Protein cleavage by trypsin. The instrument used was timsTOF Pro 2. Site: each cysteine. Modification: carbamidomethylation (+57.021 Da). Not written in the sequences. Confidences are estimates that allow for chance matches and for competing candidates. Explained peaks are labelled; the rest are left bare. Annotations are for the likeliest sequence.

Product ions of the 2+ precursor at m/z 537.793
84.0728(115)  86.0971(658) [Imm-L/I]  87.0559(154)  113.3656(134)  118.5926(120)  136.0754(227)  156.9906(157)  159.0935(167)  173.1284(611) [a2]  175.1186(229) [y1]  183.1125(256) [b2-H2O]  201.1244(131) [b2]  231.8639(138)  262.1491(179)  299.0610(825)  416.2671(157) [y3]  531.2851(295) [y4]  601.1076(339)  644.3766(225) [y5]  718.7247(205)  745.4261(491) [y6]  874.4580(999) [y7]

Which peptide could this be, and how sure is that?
{"VTETIDQIR": "high"}

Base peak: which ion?
That peak, m/z 874.4580, is y7: the last 7 residues (ETIDQIR), charge 1+.

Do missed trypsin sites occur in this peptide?
Missed sites: 0.

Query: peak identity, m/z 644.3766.
The annotation at m/z 644.3766 is y5, which stands for the last 5 residues (IDQIR), charge 1+.